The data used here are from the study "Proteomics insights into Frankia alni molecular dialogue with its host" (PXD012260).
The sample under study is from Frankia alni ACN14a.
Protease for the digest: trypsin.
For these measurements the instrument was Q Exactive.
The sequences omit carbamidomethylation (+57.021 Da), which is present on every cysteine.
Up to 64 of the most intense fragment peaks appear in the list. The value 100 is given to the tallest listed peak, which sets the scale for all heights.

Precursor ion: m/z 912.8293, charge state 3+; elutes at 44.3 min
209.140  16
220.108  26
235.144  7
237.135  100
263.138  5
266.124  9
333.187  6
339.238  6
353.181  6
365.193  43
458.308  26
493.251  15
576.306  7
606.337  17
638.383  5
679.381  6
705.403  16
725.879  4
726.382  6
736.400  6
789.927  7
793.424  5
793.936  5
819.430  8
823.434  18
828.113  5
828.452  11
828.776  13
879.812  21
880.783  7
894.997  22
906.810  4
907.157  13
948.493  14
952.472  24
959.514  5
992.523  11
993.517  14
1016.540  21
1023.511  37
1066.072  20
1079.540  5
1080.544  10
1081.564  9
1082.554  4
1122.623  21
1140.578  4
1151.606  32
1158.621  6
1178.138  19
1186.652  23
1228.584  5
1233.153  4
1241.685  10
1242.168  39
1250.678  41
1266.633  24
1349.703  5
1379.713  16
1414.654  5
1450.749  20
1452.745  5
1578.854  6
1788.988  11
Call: VHQQLVNEPLKALDKAESYDIVAR, confident, 99%
Modified residues: none; Calculated monoisotopic mass: 2735.4606 Da; Error: +2.0 ppm; Backbone bonds with an ion: 17 of 23; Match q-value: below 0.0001; Source protein: Small ribosomal subunit protein uS9 (rpsI, Q0RRN8); Protein positions: 48-71; Species: Frankia alni
Fragment annotation:
209.140  a2
237.135  b2
266.124  HQ internal
339.238  PLK internal
365.193  b3
458.308  y4
493.251  b4
576.306  y10 2+
606.337  b5
638.383  PLKALD internal
679.381  b12 2+
705.403  b6
725.879  y13 2+
726.382  y13 2+ isotope
736.400  y6
789.927  y14 2+
823.434  y7
894.997  y16 2+
907.157  precursor-NH3 3+
948.493  b8
952.472  y8
959.514  y17 2+
992.523  b18-NH3 2+
1016.540  y18 2+
1023.511  y9
1066.072  y19 2+
1122.623  y20 2+
1151.606  y10
1158.621  b10
1178.138  y21-NH3 2+
1186.652  y21 2+
1242.168  y22-NH3 2+
1250.678  y22 2+
1266.633  y11
1379.713  y12
1450.749  y13
1578.854  y14
1788.988  y16